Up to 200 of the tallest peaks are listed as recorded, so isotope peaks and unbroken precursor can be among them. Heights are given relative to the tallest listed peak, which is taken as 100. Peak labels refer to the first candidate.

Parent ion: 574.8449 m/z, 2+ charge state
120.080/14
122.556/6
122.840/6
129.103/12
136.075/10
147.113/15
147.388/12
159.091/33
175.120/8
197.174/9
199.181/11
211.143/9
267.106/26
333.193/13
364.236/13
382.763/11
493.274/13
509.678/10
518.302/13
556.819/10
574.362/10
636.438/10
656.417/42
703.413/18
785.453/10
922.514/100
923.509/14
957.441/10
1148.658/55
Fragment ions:
147.113: y1 +K
333.193: y2 +W
656.417: y5 +PII
785.453: y6 +E
922.514: y7 +H
518.302: y8++ +L
364.236: b3 +LLH
493.274: b4 +E
703.413: b6 +PI
129.103: y1-H2O
199.181: a2
211.143: int PI
267.106: int HE
159.091: immonium W
923.509: y7 isotope
Candidate sequences:
* LLHEPIIWK (prob. 99%)
Formula: C57H89N13O12 | Bonds covered: 7 of 8 | Neutral mass: 1147.675 Da | Cleavage: one end was not made by the enzyme

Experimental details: The study's record names Spodoptera frugiperda and Trichoplusia ni. Conditions of this sample: strain: High Five; material: cells; extract: tryptic peptides, high pH reversed-phase prefractionated; method: MaxQuant Andromeda peak list, HCD FTMS. The enzyme used for digestion was trypsin. Where isotope peaks gave a fragment's charge, it was converted to its singly charged m/z.